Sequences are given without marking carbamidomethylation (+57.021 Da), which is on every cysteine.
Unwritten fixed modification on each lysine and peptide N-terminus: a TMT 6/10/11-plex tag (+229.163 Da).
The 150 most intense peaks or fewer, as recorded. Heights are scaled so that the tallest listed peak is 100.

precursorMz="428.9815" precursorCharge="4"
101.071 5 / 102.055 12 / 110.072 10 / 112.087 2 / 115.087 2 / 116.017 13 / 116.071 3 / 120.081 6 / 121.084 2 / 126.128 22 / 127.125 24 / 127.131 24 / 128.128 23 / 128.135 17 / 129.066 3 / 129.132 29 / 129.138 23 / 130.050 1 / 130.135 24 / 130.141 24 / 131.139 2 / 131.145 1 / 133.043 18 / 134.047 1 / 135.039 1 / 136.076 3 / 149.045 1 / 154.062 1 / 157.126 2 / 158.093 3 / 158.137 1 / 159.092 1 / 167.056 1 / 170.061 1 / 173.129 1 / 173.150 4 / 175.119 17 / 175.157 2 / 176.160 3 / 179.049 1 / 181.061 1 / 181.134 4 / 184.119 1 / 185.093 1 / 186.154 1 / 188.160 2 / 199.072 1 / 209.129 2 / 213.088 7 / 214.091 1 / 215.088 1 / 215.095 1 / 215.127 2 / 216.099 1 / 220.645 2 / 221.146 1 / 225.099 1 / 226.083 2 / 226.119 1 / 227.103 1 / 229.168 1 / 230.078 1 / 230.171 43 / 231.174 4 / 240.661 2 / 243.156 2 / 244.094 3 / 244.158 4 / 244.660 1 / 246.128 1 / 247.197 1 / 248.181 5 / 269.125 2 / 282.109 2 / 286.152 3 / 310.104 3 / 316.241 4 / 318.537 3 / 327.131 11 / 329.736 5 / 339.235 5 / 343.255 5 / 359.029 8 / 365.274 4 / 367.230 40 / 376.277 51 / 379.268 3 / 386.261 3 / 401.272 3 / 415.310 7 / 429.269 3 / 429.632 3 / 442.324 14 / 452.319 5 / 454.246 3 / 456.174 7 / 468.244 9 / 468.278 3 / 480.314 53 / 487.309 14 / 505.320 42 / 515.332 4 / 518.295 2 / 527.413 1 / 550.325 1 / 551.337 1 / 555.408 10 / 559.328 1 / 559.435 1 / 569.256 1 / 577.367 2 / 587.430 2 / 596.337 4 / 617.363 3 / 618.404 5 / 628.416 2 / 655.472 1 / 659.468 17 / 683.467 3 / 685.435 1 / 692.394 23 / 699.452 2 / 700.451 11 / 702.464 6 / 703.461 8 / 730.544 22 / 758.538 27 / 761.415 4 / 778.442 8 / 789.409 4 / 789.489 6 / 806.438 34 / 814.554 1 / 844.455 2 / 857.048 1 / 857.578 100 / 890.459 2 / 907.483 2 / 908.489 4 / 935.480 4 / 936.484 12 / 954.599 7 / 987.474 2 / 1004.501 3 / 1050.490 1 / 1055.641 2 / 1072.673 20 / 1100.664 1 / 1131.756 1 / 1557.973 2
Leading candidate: HLPDNECIEK (confidence 99%)
Mods: only the fixed ones; Elemental formula: C68[13C]8H123N17[15N]2O23S; Bond coverage: 9 of 9; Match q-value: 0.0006; Taxon: Homo sapiens; Precursor neutral mass: 1711.897 Da
Explained peaks: 480.314 is b2, 376.277 is y1, 230.171 is cleaved tag, 505.320 is y2, 367.230 is b1, 806.438 is b5, 129.132 is reporter, 127.131 is reporter, 130.141 is reporter, 127.125 is reporter, 130.135 is reporter, 128.128 is reporter, 692.394 is b4, 129.138 is reporter, 126.128 is reporter, 133.043 is immonium C(cam), 128.135 is reporter, 487.309 is y2-18, 102.055 is immonium E, 327.131 is int(PDN), 110.072 is immonium H, 468.244 is b6^2+, 778.442 is y4, 456.174 is int(PDNE), 339.235 is a1, 618.404 is y3, 452.319 is a2, 789.409 is b5-17, 761.415 is y4-17, 935.480 is b6, 244.158 is y2-18^2+, 231.174 is cleaved tag iso1, 454.246 is y5^2+, 1004.501 is y6-17, 131.139 is reporter, 890.459 is y5-17, 577.367 is b3, 907.483 is y5, 240.661 is b2^2+, 134.047 is immonium C(cam) iso1, 244.660 is y2-18^2+ iso1, 131.145 is reporter, 184.119 is b1^2+

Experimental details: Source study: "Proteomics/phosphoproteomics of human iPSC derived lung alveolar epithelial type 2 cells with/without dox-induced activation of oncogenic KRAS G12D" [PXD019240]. The specimen is from Homo sapiens. Recorded for this sample: strain: iPSC line with NKX2-1 GFP and SFTPC tdTomato reporters; material: iPSC-derived alveolar epithelial type 2 cells; genotype: doxycycline-inducible KRAS G12D in AAVS1; extract: whole proteome; tmt mix: doxycycline vs vehicle. The protein sample was treated with trypsin for digestion. Run on Q Exactive HF-X. Where isotope peaks gave a fragment's charge, it was converted to its singly charged m/z.